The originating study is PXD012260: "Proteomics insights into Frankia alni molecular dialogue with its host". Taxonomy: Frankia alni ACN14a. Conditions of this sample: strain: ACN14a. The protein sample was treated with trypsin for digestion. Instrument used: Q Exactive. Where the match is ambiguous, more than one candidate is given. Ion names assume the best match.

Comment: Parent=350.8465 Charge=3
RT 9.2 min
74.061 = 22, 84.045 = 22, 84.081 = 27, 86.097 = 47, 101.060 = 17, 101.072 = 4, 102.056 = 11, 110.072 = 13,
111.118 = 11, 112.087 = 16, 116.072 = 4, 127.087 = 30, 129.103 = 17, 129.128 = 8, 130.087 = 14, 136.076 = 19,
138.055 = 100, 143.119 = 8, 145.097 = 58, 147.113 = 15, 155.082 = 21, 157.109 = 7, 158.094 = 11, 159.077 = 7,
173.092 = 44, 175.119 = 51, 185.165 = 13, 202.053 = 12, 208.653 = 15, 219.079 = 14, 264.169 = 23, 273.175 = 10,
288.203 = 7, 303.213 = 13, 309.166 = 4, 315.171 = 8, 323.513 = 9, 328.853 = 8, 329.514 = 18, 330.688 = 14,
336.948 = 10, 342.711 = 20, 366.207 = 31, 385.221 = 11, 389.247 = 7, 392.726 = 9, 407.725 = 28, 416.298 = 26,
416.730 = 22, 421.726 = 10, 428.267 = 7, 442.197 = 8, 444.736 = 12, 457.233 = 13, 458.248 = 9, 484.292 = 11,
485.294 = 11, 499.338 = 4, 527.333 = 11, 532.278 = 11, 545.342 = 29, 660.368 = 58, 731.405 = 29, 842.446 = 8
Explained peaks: 660.368 is y5 | 86.097 is imm. L/I | 366.207 is y6^2+ | 545.342 is y4 | 731.405 is y6 | 407.725 is y7-H2O^2+ | 84.081 is imm. K-NH3 | 416.298 is y3 | 264.169 is y4-H2O^2+ | 74.061 is y1^2+ | 84.045 is imm. E-H2O | 416.730 is y7^2+ | 155.082 is b2-CH4SO | 329.514 is p-CH4SO^3+ | 129.103 is y1-H2O | 112.087 is imm. R-NH3 | 147.113 is y1 | 208.653 is y3^2+ | 130.087 is y1-NH3 | 219.079 is b2 | 330.688 is y5^2+ | 303.213 is y2 | 527.333 is y4-H2O | 102.056 is imm. E | 273.175 is y4^2+ | 442.197 is b5-CH4SO
Leading candidate: AM(ox)TADEIRK
Confidence: confident
Error: +0.1 ppm | Intensity explained: 48% | Backbone bonds with an ion: 7 of 8 | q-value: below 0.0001 | Protein match: Large ribosomal subunit protein uL10 (rplJ, Q0RRT3) | Residues: 114-122 | Measured neutral mass: 1049.518 Da | Order not shown by the fragments: A1-M2